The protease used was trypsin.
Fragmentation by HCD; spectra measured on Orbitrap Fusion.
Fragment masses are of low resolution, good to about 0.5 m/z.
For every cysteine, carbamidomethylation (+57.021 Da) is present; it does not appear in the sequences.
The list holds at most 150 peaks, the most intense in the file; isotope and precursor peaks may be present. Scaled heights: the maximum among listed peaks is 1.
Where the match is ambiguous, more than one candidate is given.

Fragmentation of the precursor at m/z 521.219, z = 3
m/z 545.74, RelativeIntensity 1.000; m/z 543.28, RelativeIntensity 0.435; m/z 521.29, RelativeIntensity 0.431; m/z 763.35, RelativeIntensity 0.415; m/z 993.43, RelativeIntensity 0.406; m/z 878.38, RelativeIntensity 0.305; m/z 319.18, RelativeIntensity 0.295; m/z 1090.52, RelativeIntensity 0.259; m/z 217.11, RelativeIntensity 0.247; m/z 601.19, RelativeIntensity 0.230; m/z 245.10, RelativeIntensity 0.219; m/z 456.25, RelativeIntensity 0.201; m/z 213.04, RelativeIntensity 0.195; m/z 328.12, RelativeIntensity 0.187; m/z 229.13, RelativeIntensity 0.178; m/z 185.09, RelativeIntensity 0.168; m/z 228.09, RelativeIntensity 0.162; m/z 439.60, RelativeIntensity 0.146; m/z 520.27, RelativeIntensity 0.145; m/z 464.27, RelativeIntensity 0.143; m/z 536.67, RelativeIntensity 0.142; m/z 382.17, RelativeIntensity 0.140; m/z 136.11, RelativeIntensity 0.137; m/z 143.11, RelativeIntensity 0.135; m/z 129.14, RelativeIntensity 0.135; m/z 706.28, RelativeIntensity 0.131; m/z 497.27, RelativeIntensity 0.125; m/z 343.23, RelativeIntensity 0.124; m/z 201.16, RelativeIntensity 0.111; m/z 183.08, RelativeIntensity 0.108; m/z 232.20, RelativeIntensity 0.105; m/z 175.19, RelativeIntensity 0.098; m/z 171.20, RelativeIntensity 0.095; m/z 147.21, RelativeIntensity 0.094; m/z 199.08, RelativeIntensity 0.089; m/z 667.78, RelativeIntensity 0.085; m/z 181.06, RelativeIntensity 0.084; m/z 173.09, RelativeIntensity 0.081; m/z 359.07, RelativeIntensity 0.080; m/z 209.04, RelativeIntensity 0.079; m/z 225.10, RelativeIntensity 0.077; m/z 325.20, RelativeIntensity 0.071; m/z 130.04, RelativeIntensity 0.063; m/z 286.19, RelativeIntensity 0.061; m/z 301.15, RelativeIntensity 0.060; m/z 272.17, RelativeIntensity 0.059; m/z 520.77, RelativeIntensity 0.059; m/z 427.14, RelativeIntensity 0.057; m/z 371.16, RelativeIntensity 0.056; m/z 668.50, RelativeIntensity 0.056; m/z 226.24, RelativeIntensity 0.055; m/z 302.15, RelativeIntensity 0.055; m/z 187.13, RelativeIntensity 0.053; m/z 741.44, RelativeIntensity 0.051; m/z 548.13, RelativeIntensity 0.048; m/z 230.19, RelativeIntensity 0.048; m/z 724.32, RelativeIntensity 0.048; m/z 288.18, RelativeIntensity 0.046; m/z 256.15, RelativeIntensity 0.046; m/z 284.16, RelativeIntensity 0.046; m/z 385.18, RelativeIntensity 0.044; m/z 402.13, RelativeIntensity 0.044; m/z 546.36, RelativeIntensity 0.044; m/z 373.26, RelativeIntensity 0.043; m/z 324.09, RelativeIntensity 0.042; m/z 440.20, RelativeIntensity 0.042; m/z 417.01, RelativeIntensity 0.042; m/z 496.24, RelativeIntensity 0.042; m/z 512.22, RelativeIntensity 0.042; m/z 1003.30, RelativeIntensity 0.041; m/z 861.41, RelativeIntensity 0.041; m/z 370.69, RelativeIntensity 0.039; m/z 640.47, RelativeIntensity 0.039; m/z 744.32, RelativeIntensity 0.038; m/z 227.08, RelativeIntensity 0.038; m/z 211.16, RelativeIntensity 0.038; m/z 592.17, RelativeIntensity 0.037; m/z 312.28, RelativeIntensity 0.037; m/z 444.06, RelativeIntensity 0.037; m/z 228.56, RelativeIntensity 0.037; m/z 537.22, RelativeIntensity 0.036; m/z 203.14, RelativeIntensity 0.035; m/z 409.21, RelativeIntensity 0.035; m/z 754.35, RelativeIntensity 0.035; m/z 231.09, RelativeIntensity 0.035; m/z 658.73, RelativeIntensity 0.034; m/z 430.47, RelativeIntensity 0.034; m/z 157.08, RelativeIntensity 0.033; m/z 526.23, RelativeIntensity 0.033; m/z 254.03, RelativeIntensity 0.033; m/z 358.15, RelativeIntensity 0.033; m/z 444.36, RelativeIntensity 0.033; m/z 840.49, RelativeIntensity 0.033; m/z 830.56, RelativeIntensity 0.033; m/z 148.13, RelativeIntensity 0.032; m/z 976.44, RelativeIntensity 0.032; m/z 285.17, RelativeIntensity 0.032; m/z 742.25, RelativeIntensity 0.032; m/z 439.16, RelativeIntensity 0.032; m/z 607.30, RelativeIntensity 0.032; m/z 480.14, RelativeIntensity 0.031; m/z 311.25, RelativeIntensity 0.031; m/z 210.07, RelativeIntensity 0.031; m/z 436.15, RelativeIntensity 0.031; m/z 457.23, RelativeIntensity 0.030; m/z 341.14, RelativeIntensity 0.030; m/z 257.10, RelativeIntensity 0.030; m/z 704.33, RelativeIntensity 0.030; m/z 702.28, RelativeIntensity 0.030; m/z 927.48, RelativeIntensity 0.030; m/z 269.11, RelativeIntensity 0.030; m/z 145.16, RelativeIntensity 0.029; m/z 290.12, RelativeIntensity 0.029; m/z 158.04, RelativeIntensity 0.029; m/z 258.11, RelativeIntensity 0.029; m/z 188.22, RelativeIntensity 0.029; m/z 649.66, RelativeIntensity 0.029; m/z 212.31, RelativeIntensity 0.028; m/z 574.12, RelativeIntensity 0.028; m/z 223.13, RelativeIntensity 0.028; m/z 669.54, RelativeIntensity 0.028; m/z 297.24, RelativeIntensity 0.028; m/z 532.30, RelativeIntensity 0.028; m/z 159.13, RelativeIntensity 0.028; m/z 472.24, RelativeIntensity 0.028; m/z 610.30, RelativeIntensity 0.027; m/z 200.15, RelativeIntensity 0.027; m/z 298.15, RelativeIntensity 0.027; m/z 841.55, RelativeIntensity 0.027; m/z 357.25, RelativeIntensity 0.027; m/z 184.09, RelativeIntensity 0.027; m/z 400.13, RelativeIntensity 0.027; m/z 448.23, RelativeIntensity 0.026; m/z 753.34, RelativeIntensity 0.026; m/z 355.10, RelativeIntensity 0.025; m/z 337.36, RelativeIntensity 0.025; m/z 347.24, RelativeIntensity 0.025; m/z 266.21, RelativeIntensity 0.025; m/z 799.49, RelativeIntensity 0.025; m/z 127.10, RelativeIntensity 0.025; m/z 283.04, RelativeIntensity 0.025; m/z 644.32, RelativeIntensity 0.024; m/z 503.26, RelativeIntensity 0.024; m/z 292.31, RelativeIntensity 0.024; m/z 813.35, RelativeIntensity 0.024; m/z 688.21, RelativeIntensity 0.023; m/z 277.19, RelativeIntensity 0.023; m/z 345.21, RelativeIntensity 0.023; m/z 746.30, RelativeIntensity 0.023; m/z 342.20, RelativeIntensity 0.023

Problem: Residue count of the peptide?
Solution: Its length is 15 residues.

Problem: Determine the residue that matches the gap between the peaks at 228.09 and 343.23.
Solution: The gap is 115.14, which matches aspartate (D), residue mass 115.03.

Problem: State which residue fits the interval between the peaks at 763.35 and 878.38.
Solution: Gap: 115.03 | Match: aspartate (D) | Residue mass: 115.03

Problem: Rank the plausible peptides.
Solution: GGLDEPDDGYSHSGR
Match confidence: 0.99
Also possible: nothing close

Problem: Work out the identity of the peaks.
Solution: Imm-Y 136.11; y1 175.19; b3 228.09; y2 232.20; y3 319.18; b4 343.23; y7++ 382.17; y8++ or y12-H2O+++ 439.60; y4 456.25; y4 13C 457.23; b5 472.24; y9++ 497.27; y5 543.28; y10++ 545.74; y12++ 667.78; y6 706.28; y7 763.35; y8 878.38; y9 993.43; y10 1090.52

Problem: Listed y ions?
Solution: y1, y2, y3, y4, y5, y6, y7, y8, y9, y10 and y12.

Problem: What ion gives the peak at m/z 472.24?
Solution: The ion observed at m/z 472.24 is b5. It represents the first 5 residues (GGLDE), charge 1+.

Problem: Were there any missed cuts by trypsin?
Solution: No site was missed.

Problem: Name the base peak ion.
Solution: The signal at m/z 545.74 is annotated y10++: the last 10 residues (PDDGYSHSGR), charge 2+.